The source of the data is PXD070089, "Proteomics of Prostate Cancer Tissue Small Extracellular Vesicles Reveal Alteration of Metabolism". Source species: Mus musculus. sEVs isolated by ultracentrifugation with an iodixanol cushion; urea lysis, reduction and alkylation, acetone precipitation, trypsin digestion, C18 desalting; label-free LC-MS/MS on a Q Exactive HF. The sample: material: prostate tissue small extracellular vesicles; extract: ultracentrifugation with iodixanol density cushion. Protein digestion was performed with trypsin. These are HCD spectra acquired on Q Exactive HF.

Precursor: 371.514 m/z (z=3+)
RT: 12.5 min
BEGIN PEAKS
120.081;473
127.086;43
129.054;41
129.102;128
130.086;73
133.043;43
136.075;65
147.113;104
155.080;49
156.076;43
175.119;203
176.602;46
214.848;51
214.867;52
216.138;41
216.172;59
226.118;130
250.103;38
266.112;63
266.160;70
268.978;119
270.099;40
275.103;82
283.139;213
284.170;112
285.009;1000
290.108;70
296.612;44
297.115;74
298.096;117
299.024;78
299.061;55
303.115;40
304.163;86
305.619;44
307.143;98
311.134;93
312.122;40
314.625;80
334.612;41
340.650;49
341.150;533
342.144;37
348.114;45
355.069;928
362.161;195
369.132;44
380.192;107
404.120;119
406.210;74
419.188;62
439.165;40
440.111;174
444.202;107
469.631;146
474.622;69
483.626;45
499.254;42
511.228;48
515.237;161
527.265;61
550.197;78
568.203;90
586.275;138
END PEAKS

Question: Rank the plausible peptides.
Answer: PQGPFAAC[Carbamidomethyl]HK [0.99]

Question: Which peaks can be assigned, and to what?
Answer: 147.113 y1 | 284.170 y2 | 444.202 y3 | 515.237 y4 | 586.275 y5 | 226.118 b2 | 283.139 b3 | 380.192 b4 | 527.265 b5 | 129.102 y1-H2O | 130.086 y1-NH3 | 266.160 y2-H2O | 266.112 b3-NH3 | 369.132 int AC[Carbamidomethyl]H | 120.081 F immonium | 133.043 C(cam) immonium

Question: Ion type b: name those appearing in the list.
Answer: b2, b3, b4 and b5.

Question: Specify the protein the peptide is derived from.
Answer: Mucin-2 (Fcgbpl1, E9PVG8), residues 2232 to 2241.

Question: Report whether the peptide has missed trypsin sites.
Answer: None present.